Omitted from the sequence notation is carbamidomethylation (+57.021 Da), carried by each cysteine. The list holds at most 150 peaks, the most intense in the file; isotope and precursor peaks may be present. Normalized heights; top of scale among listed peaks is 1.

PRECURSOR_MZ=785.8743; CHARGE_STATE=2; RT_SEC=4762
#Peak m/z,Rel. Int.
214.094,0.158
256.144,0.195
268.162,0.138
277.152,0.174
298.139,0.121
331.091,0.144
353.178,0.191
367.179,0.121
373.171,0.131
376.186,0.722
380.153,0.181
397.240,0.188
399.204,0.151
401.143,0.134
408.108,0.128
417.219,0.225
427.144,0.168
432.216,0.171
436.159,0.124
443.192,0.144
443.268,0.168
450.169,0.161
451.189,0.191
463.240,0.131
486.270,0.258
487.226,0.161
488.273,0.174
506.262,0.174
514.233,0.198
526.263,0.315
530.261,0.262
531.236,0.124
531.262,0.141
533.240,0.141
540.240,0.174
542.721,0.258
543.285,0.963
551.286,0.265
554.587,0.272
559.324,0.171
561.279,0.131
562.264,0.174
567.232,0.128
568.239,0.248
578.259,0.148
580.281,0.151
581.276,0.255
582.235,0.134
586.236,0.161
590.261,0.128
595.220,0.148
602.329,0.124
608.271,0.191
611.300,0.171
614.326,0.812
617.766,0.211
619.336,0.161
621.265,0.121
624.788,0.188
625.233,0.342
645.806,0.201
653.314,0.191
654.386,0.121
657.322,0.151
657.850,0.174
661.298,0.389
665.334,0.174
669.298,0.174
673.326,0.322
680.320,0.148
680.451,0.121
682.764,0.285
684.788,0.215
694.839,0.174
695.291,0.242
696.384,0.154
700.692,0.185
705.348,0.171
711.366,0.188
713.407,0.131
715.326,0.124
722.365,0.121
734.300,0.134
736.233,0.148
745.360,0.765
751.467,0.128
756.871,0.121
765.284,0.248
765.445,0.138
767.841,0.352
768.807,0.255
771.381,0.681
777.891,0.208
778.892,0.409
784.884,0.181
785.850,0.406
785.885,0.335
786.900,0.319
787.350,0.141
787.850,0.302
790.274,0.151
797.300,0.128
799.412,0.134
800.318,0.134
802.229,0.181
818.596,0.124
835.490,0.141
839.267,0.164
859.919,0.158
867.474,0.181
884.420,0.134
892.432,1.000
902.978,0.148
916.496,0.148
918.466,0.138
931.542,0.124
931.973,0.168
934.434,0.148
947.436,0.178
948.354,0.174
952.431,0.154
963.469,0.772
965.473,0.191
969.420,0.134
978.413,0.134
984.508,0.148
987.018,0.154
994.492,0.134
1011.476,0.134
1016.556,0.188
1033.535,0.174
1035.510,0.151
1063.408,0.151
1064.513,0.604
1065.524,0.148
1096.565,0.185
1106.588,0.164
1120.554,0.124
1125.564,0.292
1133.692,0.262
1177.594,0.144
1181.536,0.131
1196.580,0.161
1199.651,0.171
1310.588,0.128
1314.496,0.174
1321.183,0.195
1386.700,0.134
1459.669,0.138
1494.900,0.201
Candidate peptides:
#1 LFDMTAFMAGPGNAK, 99%
Mods: none
Molecular formula: C70H107N17O20S2
Calculated mass: 1569.7320 Da
Mass error: +1.3 ppm
Intensity explained: 23%
Cleavages seen: 9 of 14
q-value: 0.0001
Precursor neutral mass: 1569.734 Da
Peak identities: y9 (892.432), y6 (543.285), y7 (614.326), y10 (963.469), y8 (745.360), b3 (376.186), y11 (1064.513), b6-18 (661.298), y6-17 (526.263), y5 (486.270), b5 (608.271), a5 (580.281), y11 M+1 (1065.524), b5-18 (590.261), y13 (1310.588)

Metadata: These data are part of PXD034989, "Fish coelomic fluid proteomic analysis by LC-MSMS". The digesting enzyme was trypsin. The instrument was timsTOF Pro.